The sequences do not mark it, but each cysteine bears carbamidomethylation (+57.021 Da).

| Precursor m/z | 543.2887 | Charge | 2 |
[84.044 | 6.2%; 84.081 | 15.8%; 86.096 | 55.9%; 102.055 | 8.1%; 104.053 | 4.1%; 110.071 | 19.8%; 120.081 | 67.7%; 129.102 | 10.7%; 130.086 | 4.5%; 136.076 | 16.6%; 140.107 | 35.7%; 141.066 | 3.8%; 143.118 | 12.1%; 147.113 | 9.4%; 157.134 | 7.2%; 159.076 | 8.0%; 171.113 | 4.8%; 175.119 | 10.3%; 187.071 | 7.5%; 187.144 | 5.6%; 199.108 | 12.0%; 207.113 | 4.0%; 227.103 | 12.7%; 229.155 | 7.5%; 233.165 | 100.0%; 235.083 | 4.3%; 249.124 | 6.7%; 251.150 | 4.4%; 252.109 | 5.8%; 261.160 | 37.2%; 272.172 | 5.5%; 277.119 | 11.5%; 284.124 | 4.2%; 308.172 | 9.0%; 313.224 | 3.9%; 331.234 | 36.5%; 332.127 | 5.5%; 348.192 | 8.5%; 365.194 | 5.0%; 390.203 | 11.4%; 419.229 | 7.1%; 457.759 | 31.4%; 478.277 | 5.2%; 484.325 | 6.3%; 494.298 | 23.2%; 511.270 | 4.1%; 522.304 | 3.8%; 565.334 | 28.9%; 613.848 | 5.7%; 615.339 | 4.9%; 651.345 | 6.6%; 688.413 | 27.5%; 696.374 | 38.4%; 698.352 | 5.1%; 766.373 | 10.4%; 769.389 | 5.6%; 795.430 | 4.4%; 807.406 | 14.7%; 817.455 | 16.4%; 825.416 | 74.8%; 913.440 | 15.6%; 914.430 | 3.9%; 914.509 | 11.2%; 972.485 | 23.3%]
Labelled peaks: 147.11 (y1 +K), 331.23 (y2 +K[Propionyl]), 494.30 (y3 +Y), 565.33 (y4 +A), 696.37 (y5 +M), 825.42 (y6 +E), 972.49 (y7 +F), 261.16 (b2 +LF), 390.20 (b3 +E), 129.10 (y1-H2O), 130.09 (y1-NH3), 313.22 (y2-H2O), 807.41 (y6-H2O), 233.17 (a2), 249.12 (int(FE-CO)), 277.12 (int(FE)), 332.13 (int(EMA)), 348.19 (int(YK[Propionyl])), 419.23 (int(AYK[Propionyl])), 84.04 (imm. E-H2O), 84.08 (imm. K-NH3), 86.10 (imm. L/I), 102.06 (imm. E), 104.05 (imm. M), 120.08 (imm. F), 136.08 (imm. Y)
Best candidate: LFEMAYK[Propionyl]K (prob. 90%)
Modified residues: propionylation on K7 | Monoisotopic mass: 1084.5627 Da | Error: +0.1 ppm | Matched intensity: 64% | Bond coverage: 7 of 7 | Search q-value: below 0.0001 | Organism: Homo sapiens | Precursor neutral mass: 1084.563 Da | Residues whose order the peaks leave open: none

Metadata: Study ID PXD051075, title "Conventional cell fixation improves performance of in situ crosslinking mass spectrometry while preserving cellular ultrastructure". The study's record names Escherichia coli and Homo sapiens. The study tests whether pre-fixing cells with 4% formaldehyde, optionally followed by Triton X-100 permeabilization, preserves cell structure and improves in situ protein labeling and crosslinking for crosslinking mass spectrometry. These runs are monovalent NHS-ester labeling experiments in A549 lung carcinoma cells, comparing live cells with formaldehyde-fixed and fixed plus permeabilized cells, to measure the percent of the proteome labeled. Conditions of this sample: strain: A549; material: cells; treatment: no fixation; dose: 1 mM labeling reagent; time: 30 min labeling; medium: Ham's F-12K with 10% FBS. Digestion enzyme: trypsin. Acquisition details: instrument Orbitrap Eclipse, fragmentation HCD.